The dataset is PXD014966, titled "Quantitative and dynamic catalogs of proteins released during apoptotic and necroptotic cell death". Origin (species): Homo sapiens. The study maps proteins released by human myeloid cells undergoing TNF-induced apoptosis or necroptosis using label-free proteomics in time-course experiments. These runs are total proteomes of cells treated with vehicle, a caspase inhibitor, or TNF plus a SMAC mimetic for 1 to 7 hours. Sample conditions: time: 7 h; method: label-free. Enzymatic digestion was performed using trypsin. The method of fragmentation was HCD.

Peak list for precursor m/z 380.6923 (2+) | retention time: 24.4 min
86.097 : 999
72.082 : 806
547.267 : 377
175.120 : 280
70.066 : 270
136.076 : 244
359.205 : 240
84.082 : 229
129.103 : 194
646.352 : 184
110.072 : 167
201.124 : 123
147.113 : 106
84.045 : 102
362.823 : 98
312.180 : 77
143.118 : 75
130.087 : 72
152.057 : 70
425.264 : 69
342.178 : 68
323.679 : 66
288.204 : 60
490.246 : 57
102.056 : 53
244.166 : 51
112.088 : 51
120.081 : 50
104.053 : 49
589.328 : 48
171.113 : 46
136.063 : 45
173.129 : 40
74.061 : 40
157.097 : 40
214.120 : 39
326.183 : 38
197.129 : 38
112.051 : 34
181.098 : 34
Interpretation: GGVGMPSR
Estimated confidence: 95%
Calculated mass: 759.3698 Da; Error: +0.4 ppm; Cleavages seen: 4 of 7; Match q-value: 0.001; Source protein: Rho guanine nucleotide exchange factor 1 (ARHGEF1, Q92888); Measured neutral mass: 759.370 Da; Order not fixed by the main ion series: G1-V3, P6-S7
Ions assigned: {"y1": 175.12, "y3": 359.21, "y4": 490.25, "y5": 547.27, "b3": 214.12, "y3-17": 342.18, "imm P": 70.07, "imm V": 72.08, "imm M": 104.05, "imm R-17": 112.09}